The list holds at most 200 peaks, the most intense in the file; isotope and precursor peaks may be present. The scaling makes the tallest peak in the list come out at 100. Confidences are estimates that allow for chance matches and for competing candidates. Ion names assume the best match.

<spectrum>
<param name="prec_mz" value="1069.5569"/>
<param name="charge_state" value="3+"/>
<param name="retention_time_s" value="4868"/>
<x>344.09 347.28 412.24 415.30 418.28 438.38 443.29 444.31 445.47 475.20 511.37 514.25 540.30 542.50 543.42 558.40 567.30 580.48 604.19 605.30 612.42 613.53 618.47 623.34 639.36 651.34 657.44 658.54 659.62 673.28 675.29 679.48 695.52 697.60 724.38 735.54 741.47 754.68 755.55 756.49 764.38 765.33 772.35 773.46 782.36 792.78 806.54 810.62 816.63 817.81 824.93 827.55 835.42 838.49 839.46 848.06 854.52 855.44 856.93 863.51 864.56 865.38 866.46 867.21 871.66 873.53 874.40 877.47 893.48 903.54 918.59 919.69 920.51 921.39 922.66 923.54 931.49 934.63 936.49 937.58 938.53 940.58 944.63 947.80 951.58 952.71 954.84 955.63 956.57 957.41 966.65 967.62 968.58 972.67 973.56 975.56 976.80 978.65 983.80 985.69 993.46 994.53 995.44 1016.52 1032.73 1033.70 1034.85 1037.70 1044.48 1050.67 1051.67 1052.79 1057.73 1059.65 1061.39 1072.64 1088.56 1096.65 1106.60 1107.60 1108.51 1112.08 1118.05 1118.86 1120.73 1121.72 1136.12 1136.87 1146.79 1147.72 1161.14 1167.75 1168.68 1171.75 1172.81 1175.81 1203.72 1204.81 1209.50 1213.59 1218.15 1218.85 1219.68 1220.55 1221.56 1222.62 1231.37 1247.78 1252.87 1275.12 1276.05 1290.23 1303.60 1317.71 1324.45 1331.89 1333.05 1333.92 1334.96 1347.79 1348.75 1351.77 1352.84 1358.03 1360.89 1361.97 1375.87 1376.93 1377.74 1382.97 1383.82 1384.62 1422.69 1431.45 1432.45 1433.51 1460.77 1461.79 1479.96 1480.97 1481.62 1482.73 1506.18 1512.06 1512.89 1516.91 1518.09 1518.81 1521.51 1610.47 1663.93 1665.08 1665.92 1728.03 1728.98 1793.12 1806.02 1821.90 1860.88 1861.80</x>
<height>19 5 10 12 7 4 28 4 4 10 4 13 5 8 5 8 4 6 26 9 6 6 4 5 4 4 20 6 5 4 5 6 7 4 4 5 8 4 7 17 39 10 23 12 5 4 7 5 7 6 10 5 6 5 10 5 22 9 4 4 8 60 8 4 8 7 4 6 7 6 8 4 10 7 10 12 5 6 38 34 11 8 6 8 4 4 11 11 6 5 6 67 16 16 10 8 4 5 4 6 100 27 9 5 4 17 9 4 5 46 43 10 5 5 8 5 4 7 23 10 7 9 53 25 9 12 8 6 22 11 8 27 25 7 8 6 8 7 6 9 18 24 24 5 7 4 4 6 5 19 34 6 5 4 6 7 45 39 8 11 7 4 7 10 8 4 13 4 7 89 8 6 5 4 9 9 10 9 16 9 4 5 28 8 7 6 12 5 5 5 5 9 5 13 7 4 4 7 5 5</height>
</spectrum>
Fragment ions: 347.28 = y3, 418.28 = y4, 475.20 = y5, 612.42 = b6, 724.38 = b7-NH3, 741.47 = b7, 764.38 = y7, 765.33 = y7 M+1, 854.52 = b8, 855.44 = b8 M+1, 864.56 = y17 2+, 865.38 = y8, 866.46 = y8 M+1, 936.49 = y9, 967.62 = b9, 968.58 = b9 M+1, 993.46 = y10, 994.53 = y10 M+1, 1050.67 = b10-H2O, 1088.56 = y11-H2O, 1106.60 = y11, 1107.60 = y11 M+1, 1120.73 = y21 2+, 1136.12 = b21 2+, 1219.68 = y12, 1220.55 = y12 M+1, 1347.79 = y13, 1348.75 = y13 M+1, 1351.77 = b12, 1358.03 = b25-H2O 2+, 1460.77 = y14, 1461.79 = y14 M+1, 1479.96 = b13, 1480.97 = b13 M+1, 1728.03 = y17
Interpretation: LQGELAELLTPWQPAVIQLIGATC(+57.02)EGAGDR - 99%
Mods: carbamidomethylation on C24
Chemical formula: C141H228N38O45S
Calculated monoisotopic mass: 3205.6441 Da
Share of listed intensity explained: 29%
Order taken from the database: L1-A6, T10-W12, P14-V16, C24-E25, G28-R30

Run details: The analysed material came from Cutibacterium granulosum DSM 20700. The proteins were cleaved with trypsin. The peptide ions were fragmented by CID; the mass spectrometer was Orbitrap Fusion Lumos. Fragments were measured at unit resolution, so match them within 0.5 m/z.